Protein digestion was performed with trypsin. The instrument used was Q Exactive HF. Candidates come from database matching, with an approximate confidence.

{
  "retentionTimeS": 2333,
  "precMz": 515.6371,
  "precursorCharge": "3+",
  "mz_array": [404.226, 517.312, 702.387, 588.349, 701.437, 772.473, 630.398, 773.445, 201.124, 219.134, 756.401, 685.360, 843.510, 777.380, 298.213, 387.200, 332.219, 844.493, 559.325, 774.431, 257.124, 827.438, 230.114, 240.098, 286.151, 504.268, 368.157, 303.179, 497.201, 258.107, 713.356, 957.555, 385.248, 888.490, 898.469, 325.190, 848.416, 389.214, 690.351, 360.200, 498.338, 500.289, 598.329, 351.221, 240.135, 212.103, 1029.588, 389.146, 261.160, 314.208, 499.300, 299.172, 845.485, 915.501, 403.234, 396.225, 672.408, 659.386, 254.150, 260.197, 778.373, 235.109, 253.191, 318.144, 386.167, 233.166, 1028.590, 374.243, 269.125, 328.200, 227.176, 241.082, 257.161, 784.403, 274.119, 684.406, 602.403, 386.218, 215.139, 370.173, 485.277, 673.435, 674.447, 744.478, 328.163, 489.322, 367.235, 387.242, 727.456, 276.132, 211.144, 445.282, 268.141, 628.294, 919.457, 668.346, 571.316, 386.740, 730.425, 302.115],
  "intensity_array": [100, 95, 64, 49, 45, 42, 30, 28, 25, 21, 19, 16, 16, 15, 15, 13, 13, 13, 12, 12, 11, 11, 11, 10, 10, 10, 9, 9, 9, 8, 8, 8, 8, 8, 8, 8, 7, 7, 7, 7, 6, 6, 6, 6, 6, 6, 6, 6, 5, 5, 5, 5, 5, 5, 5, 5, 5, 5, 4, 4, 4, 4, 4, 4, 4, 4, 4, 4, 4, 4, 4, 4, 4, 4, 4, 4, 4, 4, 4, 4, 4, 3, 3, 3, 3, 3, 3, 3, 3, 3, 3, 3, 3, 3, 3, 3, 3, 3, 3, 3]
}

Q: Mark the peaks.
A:
b3+ 404.226
b4+ 517.312
y6+ 702.387
y5+ 588.349
b6+ 701.437
b7+ 772.473
b5+ 630.398
y7-NH3+ 756.401
y6-NH3+ 685.360
b8+ 843.510
int. LLA 298.213
b3-NH3+ 387.200
int. AAN 257.124
y8-NH3+ 827.438
int. TQ 230.114
y2-NH3+ 286.151
y2+ 303.179
b9+ 957.555
y9-NH3+ 898.469
b4-NH3+ 500.289
b6++ 351.221
b2-NH3+ 240.135
int. TQ-H2O 212.103
int. FL 261.160
b4-H2O+ 499.300
int. NAI 299.172
y9+ 915.501
int. FL-CO 233.166
b10+ 1028.590
int. FLL 374.243
int. LL 227.176
b2+ 257.161
b6-NH3+ 684.406
a5+ 602.403
b3-H2O+ 386.218
int. IT 215.139
a7+ 744.478
int. AAAN 328.163
a4+ 489.322
int. FLLA 445.282
y5-NH3+ 571.316
b7++ 386.740

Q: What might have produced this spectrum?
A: KQFLLAAANAITQR (99%)

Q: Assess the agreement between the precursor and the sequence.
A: We calculate m/z 515.6351, so the error is +3.9 ppm.